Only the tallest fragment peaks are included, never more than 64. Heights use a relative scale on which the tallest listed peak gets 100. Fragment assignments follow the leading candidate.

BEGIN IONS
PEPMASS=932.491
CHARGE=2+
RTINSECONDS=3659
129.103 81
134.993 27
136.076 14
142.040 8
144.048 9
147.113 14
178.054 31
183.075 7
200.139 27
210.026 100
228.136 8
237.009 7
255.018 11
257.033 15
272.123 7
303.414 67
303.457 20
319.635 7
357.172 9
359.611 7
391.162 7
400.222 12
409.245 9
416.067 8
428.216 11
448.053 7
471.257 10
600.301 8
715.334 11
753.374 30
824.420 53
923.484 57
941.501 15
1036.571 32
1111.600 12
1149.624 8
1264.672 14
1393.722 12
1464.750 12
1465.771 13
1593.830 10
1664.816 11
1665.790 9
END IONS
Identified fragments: y1-18 (129.103), immonium Y (136.076), y1 (147.113), b2 (200.139), internal AEA (272.123), b4 (400.222), y3 (409.245), b5 (471.257), b6 (600.301), b7 (715.334), y7 (753.374), y8 (824.420), y9 (923.484), b9 (941.501), y10 (1036.571), b11 (1111.600), y12 (1264.672), y13 (1393.722), y14 (1464.750), y15 (1593.830), y16 (1664.816)
Matches:
- AKAEAEDILVASAADYVK - 0.99
Calculated monoisotopic mass: 1862.9626 Da | Intensity explained: 53% | Cleavages seen: 12 of 17 | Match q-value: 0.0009 | Neutral mass: 1862.967 Da

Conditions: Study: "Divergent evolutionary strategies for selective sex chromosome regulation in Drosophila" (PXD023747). The material is from Drosophila virilis. Sample details: treatment: FLAG-only control pull-down; extract: anti-FLAG affinity purification, on-bead tryptic digest. For digestion, trypsin was used. The peptide ions were fragmented by HCD; the mass spectrometer was Q Exactive HF.